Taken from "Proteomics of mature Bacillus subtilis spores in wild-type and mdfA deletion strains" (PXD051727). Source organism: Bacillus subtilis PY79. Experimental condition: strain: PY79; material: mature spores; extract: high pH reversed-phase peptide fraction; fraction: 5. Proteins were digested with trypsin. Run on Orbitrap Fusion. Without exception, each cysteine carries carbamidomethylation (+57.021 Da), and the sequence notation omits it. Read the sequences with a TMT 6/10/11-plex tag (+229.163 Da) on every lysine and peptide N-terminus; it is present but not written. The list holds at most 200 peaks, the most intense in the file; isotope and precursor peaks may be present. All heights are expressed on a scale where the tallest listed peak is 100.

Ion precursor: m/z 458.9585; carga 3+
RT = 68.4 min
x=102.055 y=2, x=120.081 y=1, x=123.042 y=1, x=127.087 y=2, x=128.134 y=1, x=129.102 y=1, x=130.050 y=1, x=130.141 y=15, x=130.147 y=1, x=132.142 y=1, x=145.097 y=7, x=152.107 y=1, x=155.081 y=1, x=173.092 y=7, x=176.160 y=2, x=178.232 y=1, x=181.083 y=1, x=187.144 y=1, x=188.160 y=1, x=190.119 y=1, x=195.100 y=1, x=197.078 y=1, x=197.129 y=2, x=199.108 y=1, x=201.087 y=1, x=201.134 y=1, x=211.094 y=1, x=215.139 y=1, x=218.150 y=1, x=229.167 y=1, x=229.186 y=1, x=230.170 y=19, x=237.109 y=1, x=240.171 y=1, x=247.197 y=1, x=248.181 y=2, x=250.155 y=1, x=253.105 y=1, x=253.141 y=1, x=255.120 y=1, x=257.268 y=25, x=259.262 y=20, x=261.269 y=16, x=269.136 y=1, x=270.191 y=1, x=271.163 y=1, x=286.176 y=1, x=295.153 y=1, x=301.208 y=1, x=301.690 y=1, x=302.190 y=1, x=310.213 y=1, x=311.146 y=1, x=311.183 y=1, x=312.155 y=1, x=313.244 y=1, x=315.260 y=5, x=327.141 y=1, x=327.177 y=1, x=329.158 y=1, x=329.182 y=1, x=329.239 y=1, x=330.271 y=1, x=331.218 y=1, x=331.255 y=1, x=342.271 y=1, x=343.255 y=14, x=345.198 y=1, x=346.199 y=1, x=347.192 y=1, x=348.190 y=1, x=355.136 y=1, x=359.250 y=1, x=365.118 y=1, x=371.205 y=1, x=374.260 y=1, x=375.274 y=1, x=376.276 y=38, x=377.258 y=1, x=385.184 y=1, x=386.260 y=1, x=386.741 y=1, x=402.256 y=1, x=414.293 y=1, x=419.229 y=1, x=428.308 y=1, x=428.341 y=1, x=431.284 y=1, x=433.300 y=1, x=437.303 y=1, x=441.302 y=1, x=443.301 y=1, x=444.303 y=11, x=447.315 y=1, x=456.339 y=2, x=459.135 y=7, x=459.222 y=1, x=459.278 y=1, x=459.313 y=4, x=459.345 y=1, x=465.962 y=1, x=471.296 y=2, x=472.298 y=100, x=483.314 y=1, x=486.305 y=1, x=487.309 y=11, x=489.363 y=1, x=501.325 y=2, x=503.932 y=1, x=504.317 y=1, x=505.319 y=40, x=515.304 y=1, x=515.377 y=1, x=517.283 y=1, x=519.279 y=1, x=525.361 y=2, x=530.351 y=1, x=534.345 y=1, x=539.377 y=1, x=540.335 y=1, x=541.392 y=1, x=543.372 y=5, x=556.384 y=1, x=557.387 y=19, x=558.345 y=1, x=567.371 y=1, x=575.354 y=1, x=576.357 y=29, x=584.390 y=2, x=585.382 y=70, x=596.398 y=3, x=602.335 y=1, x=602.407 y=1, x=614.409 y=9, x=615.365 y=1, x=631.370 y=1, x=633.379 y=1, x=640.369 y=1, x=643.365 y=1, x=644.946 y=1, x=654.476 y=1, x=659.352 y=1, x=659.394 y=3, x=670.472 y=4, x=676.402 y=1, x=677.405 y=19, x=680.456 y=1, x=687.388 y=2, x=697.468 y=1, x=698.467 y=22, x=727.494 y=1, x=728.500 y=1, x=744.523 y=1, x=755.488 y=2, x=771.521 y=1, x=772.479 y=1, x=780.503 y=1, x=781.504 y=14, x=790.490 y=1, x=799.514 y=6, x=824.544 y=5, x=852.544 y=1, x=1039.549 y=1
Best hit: LEILTAEK (prob. 99%)
Calculated mass: 1373.8536 Da
Precursor mass error: +0.1 ppm
Explained intensity: 75%
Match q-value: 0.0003
Protein: Probable superoxide dismutase [Fe] (sodF, O35023)
Location: 213-220
Protein's organism: Bacillus subtilis
Annotated peaks:
102.055,immonium E
128.134,tag reporter
130.141,tag reporter
130.147,tag reporter
145.097,TA-CO internal
155.081,TA-H2O internal
173.092,TA internal
187.144,LT-CO internal
197.129,LT-H2O internal
201.087,AE internal
215.139,LT internal
230.170,whole tag
286.176,LTA internal
315.260,a1
343.255,b1
359.250,y1-NH3
376.276,y1
386.741,y5-H2O 2+
444.303,a2
472.298,b2
487.309,y2-H2O
505.319,y2
557.387,a3
558.345,y3-H2O
567.371,b3-H2O
576.357,y3
585.382,b3
659.394,y4-H2O
670.472,a4
677.405,y4
680.456,b4-H2O
698.467,b4
771.521,a5
772.479,y5-H2O
781.504,b5-H2O
790.490,y5
799.514,b5
852.544,b6-H2O